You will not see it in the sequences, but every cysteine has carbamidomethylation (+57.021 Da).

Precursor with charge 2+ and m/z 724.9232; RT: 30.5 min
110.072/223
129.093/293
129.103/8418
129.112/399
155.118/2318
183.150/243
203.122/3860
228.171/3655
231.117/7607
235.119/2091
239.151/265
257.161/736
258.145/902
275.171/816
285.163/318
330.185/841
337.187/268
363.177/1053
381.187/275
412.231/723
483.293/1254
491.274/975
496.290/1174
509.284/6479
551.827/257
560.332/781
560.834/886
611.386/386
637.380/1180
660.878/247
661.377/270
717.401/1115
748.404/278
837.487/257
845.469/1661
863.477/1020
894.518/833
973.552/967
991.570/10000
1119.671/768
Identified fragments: 275.171 = y2 +QK; 412.231 = y3 +H; 509.284 = y4 +P; 637.380 = y5 +K; 837.487 = y7 +SI; 894.518 = y8 +G; 991.570 = y9 +P; 496.290 = y9^2; 1119.671 = y10 +K; 560.332 = y10^2; 231.117 = b2 +VM; 330.185 = b3 +V; 129.103 = y1-H2O; 257.161 = y2-H2O; 258.145 = y2-NH3; 491.274 = y4-H2O; 973.552 = y9-H2O; 551.827 = y10-NH3^2; 203.122 = a2; 228.171 = int(VK); 235.119 = int(PH); 363.177 = int(PHQ); 483.293 = int(PGSIK); 110.072 = imm. H; 560.834 = y10^2 13C
Best hit: VMVKPGSIKPHQK (99%)
Formula: C65H113N19O16S
Monoisotopic mass: 1447.8333 Da
Bonds covered: 9 of 12
From protein: Elongation factor Tu, mitochondrial (TUFM, P49411)
Residues: 342-354
Precursor neutral mass: 1447.832 Da
Residues whose order the peaks leave open: V1-M2, S7-I8, Q12-K13

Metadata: The sample is from Homo sapiens. The data were collected using HCD fragmentation.